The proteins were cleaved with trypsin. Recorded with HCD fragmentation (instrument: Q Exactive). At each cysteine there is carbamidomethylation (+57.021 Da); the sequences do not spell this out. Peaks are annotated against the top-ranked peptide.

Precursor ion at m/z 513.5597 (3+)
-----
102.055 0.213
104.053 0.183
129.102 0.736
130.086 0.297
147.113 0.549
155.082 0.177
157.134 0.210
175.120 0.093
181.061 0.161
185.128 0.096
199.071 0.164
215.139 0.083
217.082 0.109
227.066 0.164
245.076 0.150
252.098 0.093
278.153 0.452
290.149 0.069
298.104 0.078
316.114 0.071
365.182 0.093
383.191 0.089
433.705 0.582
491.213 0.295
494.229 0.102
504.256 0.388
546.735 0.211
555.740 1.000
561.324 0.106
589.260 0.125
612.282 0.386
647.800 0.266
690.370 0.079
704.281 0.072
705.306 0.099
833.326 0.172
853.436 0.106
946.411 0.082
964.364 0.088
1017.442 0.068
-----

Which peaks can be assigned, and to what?
y1 +K = 147.113 | y2 +M = 278.153 | y4 +SE = 494.229 | y7++ +TRD = 433.705 | y8++ +D = 491.213 | y9++ +E = 555.740 | y10++ +L = 612.282 | y11++ +A = 647.800 | b2 +ED = 245.076 | b3 +A = 316.114 | y1-H2O = 129.102 | y1-NH3 = 130.086 | y9-H2O++ = 546.735 | b2-H2O = 227.066 | b3-H2O = 298.104 | a1 = 102.055 | a2 = 217.082 | AL-CO internal = 157.134 | AL internal = 185.128 | immonium M = 104.053

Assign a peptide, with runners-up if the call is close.
EDALEDTRDSEMK 99%